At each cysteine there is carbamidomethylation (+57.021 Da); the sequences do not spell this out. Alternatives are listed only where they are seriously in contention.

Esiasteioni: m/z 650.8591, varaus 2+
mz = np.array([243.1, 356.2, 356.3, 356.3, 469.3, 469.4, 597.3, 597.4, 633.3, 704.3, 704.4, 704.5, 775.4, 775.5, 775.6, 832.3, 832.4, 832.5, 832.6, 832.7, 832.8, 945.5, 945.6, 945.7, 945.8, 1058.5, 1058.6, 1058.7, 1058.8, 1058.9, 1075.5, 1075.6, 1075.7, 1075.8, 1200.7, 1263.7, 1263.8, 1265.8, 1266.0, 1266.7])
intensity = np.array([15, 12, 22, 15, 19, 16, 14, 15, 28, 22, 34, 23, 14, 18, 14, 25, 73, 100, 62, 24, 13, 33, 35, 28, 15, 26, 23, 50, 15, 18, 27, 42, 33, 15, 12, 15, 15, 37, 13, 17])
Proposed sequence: IEIIGASENNLK
Estimated probability: 90%
Elemental formula: C56H97N15O20
From protein: UvrABC system protein A (uvrA, A0AAE2EHZ1)
Protein positions: 617-628
Neutral mass: 1299.704 Da
Fragment assignments:
mz,ion
243.1,b2+
356.3,b3+
469.3,b4+
597.4,b6+
704.4,y6+
775.5,y7+
832.5,y8+
945.6,y9+
1058.7,y10+

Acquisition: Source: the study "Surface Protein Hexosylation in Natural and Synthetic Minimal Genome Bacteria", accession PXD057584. Species in the dataset: Mycoplasmoides genitalium G37 and Mycoplasma mycoides subsp. capri str. GM12. Experimental condition: strain: JCVI-Syn3A; material: membrane-enriched cell fraction; genotype: synthetic minimal genome; medium: SP4 medium with 3 mg/mL maltose; time: stationary phase; extract: trypsin/Lys-C digest, C18 cleanup. Protein digestion was performed with trypsin. Acquired on LTQ Orbitrap Velos Pro. The fragment scans are low resolution (about ±0.5 m/z).